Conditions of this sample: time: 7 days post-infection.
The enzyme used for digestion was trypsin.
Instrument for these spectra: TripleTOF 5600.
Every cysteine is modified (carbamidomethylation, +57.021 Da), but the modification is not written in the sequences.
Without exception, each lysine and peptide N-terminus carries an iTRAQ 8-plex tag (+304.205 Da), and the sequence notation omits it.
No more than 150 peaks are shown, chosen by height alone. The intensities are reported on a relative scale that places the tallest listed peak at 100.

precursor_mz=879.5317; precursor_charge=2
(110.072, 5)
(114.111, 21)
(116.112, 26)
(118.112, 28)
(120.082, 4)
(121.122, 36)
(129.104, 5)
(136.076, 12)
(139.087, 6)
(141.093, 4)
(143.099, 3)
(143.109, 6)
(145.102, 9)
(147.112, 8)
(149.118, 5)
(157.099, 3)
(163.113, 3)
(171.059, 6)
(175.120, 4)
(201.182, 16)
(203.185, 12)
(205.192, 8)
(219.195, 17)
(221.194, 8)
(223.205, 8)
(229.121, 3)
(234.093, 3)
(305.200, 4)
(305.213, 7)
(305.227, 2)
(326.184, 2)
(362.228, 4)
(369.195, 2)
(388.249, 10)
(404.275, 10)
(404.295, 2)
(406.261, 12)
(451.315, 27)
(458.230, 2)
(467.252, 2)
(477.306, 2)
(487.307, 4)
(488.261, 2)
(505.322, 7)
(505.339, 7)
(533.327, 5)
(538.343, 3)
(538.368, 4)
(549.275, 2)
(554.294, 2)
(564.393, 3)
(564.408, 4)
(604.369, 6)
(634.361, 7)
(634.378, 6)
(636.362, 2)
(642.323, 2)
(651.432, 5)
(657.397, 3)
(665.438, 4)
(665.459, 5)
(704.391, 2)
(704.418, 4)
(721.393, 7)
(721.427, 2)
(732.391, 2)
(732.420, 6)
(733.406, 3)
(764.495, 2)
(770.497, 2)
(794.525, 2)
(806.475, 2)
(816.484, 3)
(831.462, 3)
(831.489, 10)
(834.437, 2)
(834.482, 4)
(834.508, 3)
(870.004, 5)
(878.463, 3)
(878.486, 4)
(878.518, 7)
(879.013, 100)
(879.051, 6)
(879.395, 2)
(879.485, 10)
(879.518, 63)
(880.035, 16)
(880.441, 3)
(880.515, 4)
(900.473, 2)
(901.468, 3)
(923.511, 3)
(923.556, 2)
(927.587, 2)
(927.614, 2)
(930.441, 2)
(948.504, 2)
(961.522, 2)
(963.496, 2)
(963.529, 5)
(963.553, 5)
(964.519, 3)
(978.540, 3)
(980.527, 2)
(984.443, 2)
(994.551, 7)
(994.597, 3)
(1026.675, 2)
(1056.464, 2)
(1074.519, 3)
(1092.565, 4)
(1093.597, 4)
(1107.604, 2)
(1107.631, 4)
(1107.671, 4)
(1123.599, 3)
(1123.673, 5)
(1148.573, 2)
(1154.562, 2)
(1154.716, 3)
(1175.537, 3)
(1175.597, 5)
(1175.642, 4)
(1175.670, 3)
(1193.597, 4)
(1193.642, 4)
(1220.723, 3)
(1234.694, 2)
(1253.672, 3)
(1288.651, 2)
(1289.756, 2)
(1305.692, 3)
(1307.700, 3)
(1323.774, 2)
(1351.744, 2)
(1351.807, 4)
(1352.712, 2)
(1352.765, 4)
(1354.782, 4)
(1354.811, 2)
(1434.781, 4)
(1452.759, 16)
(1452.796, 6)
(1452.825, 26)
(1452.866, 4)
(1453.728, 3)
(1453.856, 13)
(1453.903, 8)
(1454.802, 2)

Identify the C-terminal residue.
Lysine, K.

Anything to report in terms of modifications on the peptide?
No reportable modification.

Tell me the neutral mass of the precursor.
1757.049 Da; that is (m/z − 1.00728) times 2.

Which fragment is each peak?
114.111 = tag reporter, 116.112 = tag reporter, 118.112 = tag reporter, 121.122 = tag reporter, 136.076 = imm(Y), 305.213 = tag ion, 404.275 = b(1), 451.315 = y(1), 505.322 = a(2), 533.327 = b(2), 538.343 = y(2), 604.369 = b(3), 651.432 = y(3), 732.420 = b(4), 831.489 = b(5), 927.587 = y(5), 994.551 = b(6), 1107.631 = b(7), 1154.716 = y(7), 1220.723 = b(8), 1289.756 = b(9)-H2O, 1354.782 = y(9)

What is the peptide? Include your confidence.
1. VEAQVYILSK (prob. 99%)

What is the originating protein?
Elongation factor Tu (TUFM, A0ABI7Z494), residues 623 to 632.

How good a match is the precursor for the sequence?
Compared with the calculated m/z (879.5347), the error amounts to -3.4 ppm.